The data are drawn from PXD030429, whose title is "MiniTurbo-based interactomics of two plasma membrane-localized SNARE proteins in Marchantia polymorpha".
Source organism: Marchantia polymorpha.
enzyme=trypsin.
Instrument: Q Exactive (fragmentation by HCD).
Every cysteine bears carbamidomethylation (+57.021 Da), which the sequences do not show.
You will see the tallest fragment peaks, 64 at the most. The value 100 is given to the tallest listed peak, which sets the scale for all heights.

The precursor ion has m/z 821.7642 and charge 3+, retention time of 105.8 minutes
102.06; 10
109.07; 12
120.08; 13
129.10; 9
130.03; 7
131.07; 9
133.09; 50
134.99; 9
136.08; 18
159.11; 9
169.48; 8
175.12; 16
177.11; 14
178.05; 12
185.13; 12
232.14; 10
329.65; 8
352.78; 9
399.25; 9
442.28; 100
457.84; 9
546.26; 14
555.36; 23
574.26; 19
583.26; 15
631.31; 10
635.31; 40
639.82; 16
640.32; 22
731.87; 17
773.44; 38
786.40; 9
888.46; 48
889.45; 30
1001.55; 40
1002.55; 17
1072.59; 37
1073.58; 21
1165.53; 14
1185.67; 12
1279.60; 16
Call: RSVYEPM(+15.99)QTGLIAIDSMIPIGR
Probability correct: 99%
Matched intensity: 66%
Backbone bonds with an ion: 12 of 21
Protein match: ATP synthase subunit alpha, chloroplastic (atpA, P06283)
Protein positions: 141-162
Protein's organism: Marchantia polymorpha
Measured neutral mass: 2462.271 Da
Order not fixed by the main ion series: R1-E5, P6-G10, P19-I20
Peak identities:
102.06	imm. E
136.08	imm. Y
175.12	y1
185.13	int(IA)
232.14	y2
442.28	y4
555.36	y5
574.26	b10-H2O(2+)
583.26	b10(2+)
635.31	b5
639.82	b11(2+)
640.32	b11(2+) M+1
731.87	b13(2+)
773.44	y7
888.46	y8
889.45	b16(2+)
1001.55	y9
1072.59	y10
1165.53	b10
1185.67	y11